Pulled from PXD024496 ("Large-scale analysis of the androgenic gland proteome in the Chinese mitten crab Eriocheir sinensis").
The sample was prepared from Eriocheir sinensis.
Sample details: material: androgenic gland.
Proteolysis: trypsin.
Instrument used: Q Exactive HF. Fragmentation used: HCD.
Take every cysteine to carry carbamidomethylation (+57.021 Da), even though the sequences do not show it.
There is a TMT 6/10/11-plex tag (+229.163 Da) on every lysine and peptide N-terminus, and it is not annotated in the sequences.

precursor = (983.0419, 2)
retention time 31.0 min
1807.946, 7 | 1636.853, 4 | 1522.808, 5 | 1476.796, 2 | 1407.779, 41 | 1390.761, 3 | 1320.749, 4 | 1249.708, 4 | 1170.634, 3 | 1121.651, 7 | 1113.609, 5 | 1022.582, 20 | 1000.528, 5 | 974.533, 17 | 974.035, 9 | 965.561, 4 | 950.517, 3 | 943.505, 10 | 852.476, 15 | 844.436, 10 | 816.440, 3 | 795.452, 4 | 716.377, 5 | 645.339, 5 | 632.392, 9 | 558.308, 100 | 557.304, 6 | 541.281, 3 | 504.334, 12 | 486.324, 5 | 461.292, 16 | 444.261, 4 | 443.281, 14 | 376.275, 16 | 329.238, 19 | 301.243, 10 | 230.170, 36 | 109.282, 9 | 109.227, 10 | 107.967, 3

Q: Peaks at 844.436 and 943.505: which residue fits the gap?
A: For a gap of 99.069, the match is valine (V), with residue mass 99.068.

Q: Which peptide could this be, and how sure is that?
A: {"VNN(+0.98)SAQVGLGYQQK": "99%"}

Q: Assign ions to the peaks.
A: y1 (376.275); y2 (504.334); y3 (632.392); y4 (795.452); y5 (852.476); y6 (965.561); y7 (1022.582); y8 (1121.651); y9 (1249.708); y10 (1320.749); y11 (1407.779); y12 (1522.808); y13 (1636.853); b1 (329.238); b2 (443.281); b3 (558.308); b4 (645.339); b5 (716.377); b6 (844.436); b7 (943.505); b8 (1000.528); b9 (1113.609); b10 (1170.634); y2-18 (486.324); y11-17 (1390.761); b3-17 (541.281); a1 (301.243); a6 (816.440); p-18^2+ (974.035); p-17^2+ (974.533); cleaved tag (230.170)

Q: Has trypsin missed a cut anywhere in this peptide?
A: It has none.

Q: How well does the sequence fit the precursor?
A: The error is -2.1 ppm, given a calculated m/z of 983.0439.

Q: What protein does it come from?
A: Voltage-dependent anion-selective channel (D9IG67), residues 236 to 249.

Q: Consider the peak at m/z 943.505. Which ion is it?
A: Peak m/z 943.505 -> b7: the first 7 residues (VNNSAQV), charge 1+.